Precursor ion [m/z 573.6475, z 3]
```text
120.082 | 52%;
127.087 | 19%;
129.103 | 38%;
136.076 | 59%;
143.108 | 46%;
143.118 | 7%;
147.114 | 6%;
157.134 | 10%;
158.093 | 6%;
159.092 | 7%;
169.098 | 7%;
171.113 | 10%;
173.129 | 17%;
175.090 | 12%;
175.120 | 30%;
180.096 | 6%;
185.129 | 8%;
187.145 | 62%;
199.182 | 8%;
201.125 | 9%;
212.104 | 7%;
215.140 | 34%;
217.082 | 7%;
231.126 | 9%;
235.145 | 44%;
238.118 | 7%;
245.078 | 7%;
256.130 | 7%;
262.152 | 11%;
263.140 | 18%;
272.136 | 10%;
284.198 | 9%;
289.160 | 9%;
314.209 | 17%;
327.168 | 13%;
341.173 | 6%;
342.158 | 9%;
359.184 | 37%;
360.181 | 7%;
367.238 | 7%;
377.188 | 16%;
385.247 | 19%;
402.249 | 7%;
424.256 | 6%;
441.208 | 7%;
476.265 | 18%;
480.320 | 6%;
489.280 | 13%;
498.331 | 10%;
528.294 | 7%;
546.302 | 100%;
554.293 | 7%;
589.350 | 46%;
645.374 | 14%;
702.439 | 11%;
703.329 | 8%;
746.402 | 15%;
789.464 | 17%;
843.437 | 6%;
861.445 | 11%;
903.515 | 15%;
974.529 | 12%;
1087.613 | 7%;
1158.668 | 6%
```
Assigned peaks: y1 = 175.120, y3 = 476.265, y4 = 589.350, y5 = 702.439, y6 = 789.464, y7 = 903.515, y10 = 1158.668, b2 = 263.140, b3 = 377.188, y1-NH3 = 158.093, y2-H2O = 359.184, a2 = 235.145, internal PSA-H2O = 238.118, internal PSA = 256.130, internal SLL = 314.209, internal PSAA = 327.168, internal PSAAIN = 554.293, imm Y = 136.076, imm W = 159.092
Proposed sequence: YVNPSAAINSLLVW[Oxidation]R
Certainty: favoured, 75%
Observed mass: 1717.921 Da

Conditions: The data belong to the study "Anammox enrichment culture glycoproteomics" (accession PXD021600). Species in the dataset: Candidatus Kuenenia stuttgartensis and Candidatus Brocadia sapporoensis. Protease used: trypsin. Acquisition: HCD on Q Exactive.